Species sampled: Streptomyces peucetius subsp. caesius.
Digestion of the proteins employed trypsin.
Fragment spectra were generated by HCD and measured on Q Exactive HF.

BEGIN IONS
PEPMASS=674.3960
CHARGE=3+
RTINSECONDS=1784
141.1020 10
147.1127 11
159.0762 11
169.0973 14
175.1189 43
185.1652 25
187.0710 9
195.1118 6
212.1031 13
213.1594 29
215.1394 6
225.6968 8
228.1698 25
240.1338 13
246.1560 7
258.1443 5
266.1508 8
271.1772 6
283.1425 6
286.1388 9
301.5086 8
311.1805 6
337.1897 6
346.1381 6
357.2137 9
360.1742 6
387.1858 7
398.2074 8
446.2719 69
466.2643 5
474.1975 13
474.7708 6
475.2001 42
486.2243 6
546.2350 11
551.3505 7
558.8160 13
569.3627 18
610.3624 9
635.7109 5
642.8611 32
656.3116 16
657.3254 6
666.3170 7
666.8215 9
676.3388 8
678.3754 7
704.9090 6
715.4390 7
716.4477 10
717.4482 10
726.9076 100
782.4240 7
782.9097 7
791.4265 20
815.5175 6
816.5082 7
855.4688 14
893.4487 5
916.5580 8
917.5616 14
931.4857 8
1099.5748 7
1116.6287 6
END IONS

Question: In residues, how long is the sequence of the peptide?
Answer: Residues: 20.

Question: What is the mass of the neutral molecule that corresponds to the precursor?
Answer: It is 2020.166 Da, since (m/z − 1.00728) × 3 gives that value.

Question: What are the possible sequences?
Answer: LVVKEPAPAPAPPPRPTGAR [very high]

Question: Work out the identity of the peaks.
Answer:
| m/z | ion |
|---|---|
| 175.12 | y_1 |
| 246.16 | y_2 |
| 474.77 | y_9++ |
| 1116.63 | y_11 |
| 558.82 | y_11++ |
| 642.86 | y_13++ |
| 678.38 | y_14++ |
| 726.91 | y_15++ |
| 791.43 | y_16++ |
| 855.47 | y_17++ |
| 213.16 | b_2 |
| 569.36 | b_5 |
| 782.42 | y_16-H2O++ |
| 782.91 | y_16-NH3++ |
| 551.35 | b_5-H2O |
| 185.17 | a_2 |
| 141.10 | internal-PA-CO |
| 159.08 | internal-TG |
| 169.10 | internal-PA |
| 195.11 | internal-PP |
| 228.17 | internal-VK |
| 240.13 | internal-APA |
| 258.14 | internal-KE |
| 266.15 | internal-PAP |
| 357.21 | internal-VKE |

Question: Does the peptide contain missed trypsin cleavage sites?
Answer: The chain stayed uncut after K4, which makes 1.